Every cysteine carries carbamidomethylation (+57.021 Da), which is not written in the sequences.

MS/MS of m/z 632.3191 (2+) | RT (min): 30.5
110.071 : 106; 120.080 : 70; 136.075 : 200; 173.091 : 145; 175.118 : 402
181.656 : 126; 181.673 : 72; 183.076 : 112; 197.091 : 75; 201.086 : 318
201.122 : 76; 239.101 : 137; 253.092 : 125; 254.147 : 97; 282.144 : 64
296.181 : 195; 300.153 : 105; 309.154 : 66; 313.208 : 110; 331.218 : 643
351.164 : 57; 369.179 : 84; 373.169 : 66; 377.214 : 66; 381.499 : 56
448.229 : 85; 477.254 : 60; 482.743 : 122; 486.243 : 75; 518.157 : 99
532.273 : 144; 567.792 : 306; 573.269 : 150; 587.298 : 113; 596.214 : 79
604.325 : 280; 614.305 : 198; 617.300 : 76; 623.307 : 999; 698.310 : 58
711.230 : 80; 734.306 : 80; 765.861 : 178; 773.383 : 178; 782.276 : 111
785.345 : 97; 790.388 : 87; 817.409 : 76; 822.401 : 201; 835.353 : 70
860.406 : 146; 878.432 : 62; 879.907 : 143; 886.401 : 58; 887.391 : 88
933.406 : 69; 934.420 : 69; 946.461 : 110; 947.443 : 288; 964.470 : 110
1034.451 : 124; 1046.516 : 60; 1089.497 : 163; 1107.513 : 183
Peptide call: EAVSSSLSGDRR
Conf.: 90%
Mods: none; Formula: C49H86N18O21; Calculated mass: 1262.6215 Da; Error: +1.7 ppm; Matched intensity: 55%; Bond coverage: 5 of 11; From protein: Delta-aminolevulinic acid dehydratase (hemB, P9WMP5); Location: 213-224; Residues whose order the peaks leave open: S4-D10
Matched peaks:
110.071 : 106 = none; 120.080 : 70 = none; 136.075 : 200 = none; 173.091 : 145 = a2; 175.118 : 402 = y1
181.656 : 126 = none; 181.673 : 72 = none; 183.076 : 112 = b2-H2O; 197.091 : 75 = none; 201.086 : 318 = b2
201.122 : 76 = int(SL); 239.101 : 137 = none; 253.092 : 125 = none; 254.147 : 97 = none; 282.144 : 64 = b3-H2O
296.181 : 195 = none; 300.153 : 105 = b3; 309.154 : 66 = none; 313.208 : 110 = y2-H2O; 331.218 : 643 = y2
351.164 : 57 = none; 369.179 : 84 = b4-H2O; 373.169 : 66 = int(LSGD); 377.214 : 66 = none; 381.499 : 56 = none
448.229 : 85 = none; 477.254 : 60 = none; 482.743 : 122 = y9(2+); 486.243 : 75 = y4-NH3; 518.157 : 99 = none
532.273 : 144 = y10(2+); 567.792 : 306 = y11(2+); 573.269 : 150 = y5-NH3; 587.298 : 113 = none; 596.214 : 79 = none
604.325 : 280 = none; 614.305 : 198 = none; 617.300 : 76 = none; 623.307 : 999 = p-H2O(2+); 698.310 : 58 = none
711.230 : 80 = none; 734.306 : 80 = none; 765.861 : 178 = none; 773.383 : 178 = y7-NH3; 782.276 : 111 = none
785.345 : 97 = none; 790.388 : 87 = none; 817.409 : 76 = none; 822.401 : 201 = none; 835.353 : 70 = none
860.406 : 146 = y8-NH3; 878.432 : 62 = none; 879.907 : 143 = none; 886.401 : 58 = none; 887.391 : 88 = none
933.406 : 69 = b10; 934.420 : 69 = none; 946.461 : 110 = y9-H2O; 947.443 : 288 = y9-NH3; 964.470 : 110 = y9
1034.451 : 124 = none; 1046.516 : 60 = y10-NH3; 1089.497 : 163 = b11; 1107.513 : 183 = none

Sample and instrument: organism=Mycobacterium tuberculosis H37Rv. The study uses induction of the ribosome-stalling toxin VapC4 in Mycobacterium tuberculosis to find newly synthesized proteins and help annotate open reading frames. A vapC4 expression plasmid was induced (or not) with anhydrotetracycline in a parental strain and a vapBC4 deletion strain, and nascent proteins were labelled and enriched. Proteins were cut into peptides with trypsin. The instrument used was Orbitrap Eclipse.